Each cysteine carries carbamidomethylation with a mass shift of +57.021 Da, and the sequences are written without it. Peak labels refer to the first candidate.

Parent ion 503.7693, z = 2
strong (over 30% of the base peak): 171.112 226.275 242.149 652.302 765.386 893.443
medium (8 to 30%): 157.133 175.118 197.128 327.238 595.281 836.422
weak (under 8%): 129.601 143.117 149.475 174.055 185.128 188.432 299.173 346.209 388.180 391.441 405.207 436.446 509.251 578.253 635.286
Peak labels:
- a2, 143.117
- internal-AL-CO, 157.133
- b2, 171.112
- y1, 175.118
- internal-AL, 185.128
- b3, 242.149
- y3-NH3, 388.180
- y3, 405.207
- y4-NH3, 578.253
- y4, 595.281
- y5, 652.302
- y6, 765.386
- y7, 836.422
- y8, 893.443
Best candidate: LGALGW[Trp->Kynurenin]TER - high
Molecular formula: C44H71N13O14
Bond coverage: 7 of 8
Protein match: NAD(P)-binding domain-containing protein (CHLRE_02g083800v5, A0A2K3E0N9)
Position in protein: 307-315
Protein's organism: Chlamydomonas reinhardtii
Neutral mass: 1005.524 Da

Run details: The study covers Synechocystis sp. PCC 6803 and Chlamydomonas reinhardtii. Cleavage enzyme: trypsin. Ions fragmented via HCD.